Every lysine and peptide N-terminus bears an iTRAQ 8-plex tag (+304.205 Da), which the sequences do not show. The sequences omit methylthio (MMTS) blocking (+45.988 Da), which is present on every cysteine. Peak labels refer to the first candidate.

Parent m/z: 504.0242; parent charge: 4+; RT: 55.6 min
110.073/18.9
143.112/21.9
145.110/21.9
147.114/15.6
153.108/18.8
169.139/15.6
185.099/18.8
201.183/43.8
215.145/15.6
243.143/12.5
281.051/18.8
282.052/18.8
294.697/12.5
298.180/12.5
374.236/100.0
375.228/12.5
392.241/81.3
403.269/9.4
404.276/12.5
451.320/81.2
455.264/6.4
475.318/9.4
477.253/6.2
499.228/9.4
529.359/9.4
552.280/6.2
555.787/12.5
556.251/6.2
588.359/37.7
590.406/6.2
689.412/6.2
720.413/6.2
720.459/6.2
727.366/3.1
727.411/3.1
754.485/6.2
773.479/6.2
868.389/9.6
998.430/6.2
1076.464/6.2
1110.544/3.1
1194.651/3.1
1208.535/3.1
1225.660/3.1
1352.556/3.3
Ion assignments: y1 +K (451.320), y2++ +H (294.697), y5++ +ECM (499.228), y6 +L (1110.544), b1 +S (392.241), b3 +PV (588.359), b4 +T (689.412), immonium H (110.073)
Proposed peptide: SPVTTLLECMHK
Confidence: 99%
Other contenders: nothing close
Molecular formula: C73[13C]14H149N21[15N]2O24S3; Calculated monoisotopic mass: 2012.0718 Da; Intensity explained: 33%; Bond coverage: 7 of 11; Protein: Double-stranded RNA-specific adenosine deaminase (ADAR, P55265); Species: Homo sapiens; Residues whose order the peaks leave open: P2-V3, T5-L6, E8-M10

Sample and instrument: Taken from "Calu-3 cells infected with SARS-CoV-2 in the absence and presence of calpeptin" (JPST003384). The sample is from Homo sapiens. Conditions of this sample: strain: Calu-3; material: cells. The proteins had been digested by trypsin. MS instrument: TripleTOF 5600.